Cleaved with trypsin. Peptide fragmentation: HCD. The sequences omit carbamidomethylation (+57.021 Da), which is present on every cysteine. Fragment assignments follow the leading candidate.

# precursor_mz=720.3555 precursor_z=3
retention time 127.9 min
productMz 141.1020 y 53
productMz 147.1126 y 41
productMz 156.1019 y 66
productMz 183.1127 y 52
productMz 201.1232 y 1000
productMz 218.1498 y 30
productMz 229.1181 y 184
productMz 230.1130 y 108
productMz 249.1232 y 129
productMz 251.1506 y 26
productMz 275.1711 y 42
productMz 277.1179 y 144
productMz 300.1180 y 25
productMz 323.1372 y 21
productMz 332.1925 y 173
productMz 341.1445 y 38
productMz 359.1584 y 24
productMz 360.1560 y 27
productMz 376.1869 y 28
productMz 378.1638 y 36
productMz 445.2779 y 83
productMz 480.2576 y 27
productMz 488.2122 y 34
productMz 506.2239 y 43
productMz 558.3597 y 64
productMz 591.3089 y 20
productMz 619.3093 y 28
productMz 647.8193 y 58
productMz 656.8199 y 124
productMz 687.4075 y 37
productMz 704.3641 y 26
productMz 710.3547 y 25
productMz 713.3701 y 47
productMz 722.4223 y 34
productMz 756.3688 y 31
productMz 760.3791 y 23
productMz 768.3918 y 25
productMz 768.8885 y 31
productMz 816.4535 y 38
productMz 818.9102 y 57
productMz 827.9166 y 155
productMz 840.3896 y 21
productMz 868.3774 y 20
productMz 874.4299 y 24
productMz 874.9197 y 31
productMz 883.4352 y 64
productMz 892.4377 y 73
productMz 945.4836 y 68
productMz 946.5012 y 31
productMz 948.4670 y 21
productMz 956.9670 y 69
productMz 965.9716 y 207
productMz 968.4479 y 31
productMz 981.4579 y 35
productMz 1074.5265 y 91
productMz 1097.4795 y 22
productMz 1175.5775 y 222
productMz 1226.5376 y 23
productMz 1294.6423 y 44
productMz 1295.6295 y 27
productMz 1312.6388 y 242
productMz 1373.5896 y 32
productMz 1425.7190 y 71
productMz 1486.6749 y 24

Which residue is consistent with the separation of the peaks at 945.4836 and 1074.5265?
The peaks are 129.0429 apart, matching glutamate (E) with residue mass 129.0426.

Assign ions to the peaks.
147.1126: y1 +K
218.1498: y2 +A
275.1711: y3 +G
332.1925: y4 +G
445.2779: y5 +L
558.3597: y6 +L
687.4075: y7 +E
945.4836: y9 +EE
1074.5265: y10 +E
1175.5775: y11 +T
1312.6388: y12 +H
656.8199: y12++
1425.7190: y13 +I
713.3701: y13++
827.9166: y15++ +TQ
892.4377: y16++ +E
965.9716: y17++ +F
229.1181: b2 +DI
376.1869: b3 +F
647.8193: y12-H2O++
704.3641: y13-H2O++
768.3918: y14-H2O++
818.9102: y15-H2O++
883.4352: y16-H2O++
956.9670: y17-H2O++
201.1232: a2
230.1130: int. TQ
249.1232: int. FE-CO
251.1506: int. IH
277.1179: int. FE
341.1445: int. ETQ-H2O
359.1584: int. ETQ
360.1560: int. FET-H2O
378.1638: int. FET
480.2576: int. TQIH
506.2239: int. FETQ
768.8885: y14-H2O++ iso1

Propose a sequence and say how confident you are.
DIFETQIHTEEEELLGGAK - near certain, 99%